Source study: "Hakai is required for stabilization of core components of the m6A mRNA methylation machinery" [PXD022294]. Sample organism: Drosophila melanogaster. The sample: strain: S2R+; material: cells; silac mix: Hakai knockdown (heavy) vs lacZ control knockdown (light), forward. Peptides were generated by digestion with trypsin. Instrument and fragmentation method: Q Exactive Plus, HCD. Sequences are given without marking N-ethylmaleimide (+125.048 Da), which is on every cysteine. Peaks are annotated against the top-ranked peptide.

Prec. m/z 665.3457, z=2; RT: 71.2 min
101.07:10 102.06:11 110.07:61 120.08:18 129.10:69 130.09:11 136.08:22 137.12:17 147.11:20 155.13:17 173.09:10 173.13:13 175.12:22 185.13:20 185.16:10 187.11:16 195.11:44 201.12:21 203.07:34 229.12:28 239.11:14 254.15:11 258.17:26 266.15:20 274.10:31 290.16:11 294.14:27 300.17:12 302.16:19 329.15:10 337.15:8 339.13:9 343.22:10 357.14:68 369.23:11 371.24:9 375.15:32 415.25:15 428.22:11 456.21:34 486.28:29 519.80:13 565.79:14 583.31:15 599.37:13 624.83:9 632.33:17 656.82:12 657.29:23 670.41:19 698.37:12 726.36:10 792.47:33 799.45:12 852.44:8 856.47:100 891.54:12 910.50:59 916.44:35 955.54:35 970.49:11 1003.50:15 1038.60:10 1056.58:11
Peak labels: 155.13 -> y1, 302.16 -> y2, 415.25 -> y3, 486.28 -> y4, 599.37 -> y5, 670.41 -> y6, 799.45 -> y7, 856.47 -> y8, 955.54 -> y9, 1056.58 -> y10, 203.07 -> b2, 274.10 -> b3, 375.15 -> b4, 137.12 -> y1-H2O, 792.47 -> y8-CH4SO, 891.54 -> y9-CH4SO, 357.14 -> b4-H2O, 456.21 -> b5-H2O, 102.06 -> imm E
Best match: SDATVGEAIALM[Oxidation]K[Label:13C(6)15N(2)]
ID confidence: 99%
Lower-ranked matches: none
Mods: oxidation on M12 and a heavy SILAC label on K13
Chemical formula: C49[13C]6H96N12[15N]2O21S
Theoretical neutral mass: 1328.6737 Da
Error: +2.4 ppm
Bonds covered: 11 of 12
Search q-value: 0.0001
Precursor neutral mass: 1328.677 Da
Order not fixed by the main ion series: S1-D2